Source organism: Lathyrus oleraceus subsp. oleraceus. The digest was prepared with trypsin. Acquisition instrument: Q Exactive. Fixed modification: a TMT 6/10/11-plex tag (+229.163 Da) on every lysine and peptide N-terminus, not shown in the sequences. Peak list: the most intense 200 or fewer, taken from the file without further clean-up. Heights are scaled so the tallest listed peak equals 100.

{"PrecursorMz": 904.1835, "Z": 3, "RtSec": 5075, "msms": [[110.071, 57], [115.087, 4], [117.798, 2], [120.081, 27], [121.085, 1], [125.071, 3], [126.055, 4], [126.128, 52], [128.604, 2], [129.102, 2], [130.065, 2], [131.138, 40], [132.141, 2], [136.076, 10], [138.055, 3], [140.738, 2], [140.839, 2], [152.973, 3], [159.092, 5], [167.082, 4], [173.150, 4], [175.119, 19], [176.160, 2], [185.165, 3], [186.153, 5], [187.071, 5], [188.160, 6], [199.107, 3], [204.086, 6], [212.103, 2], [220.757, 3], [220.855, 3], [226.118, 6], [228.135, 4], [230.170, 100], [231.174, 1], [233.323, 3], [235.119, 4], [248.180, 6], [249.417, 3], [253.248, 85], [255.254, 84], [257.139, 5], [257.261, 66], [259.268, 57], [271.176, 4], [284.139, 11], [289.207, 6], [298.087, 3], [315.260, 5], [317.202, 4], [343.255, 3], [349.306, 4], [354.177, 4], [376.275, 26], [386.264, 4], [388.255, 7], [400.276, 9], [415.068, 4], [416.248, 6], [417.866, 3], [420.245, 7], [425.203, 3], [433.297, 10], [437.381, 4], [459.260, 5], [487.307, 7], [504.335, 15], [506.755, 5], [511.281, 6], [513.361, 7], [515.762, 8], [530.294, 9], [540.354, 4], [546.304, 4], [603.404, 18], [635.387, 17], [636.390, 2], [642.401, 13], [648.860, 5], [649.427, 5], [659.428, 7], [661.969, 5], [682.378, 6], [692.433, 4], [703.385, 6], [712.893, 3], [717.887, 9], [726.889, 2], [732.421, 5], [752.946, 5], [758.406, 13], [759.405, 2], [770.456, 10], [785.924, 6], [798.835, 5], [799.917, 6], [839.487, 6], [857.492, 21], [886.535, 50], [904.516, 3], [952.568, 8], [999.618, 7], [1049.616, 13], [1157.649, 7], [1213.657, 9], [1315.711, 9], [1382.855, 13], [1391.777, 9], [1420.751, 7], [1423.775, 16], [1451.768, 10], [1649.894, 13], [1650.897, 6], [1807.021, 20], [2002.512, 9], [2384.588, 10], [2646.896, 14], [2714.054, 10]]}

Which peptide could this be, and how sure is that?
GILEQSIGEGTHFLIPWVQK, 0.99

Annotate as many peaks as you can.
- immonium H, 110.071
- immonium F, 120.081
- immonium F M+1, 121.085
- reporter, 126.128
- reporter, 131.138
- reporter M+1, 132.141
- immonium W, 159.092
- intact tag, 230.170
- intact tag M+1, 231.174
- y1+, 376.275
- b2+, 400.276
- y2-NH3+, 487.307
- y2+, 504.335
- b3+, 513.361
- y3+, 603.404
- b4+, 642.401
- b5+, 770.456
- b13++, 799.917
- b6-H2O+, 839.487
- b6+, 857.492
- y5+, 886.535
- b7-H2O+, 952.568
- y6+, 999.618
- b10+, 1213.657
- a12+, 1423.775
- b12+, 1451.768

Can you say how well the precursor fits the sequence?
theoretical_mz=904.1826; error=+1.0 ppm.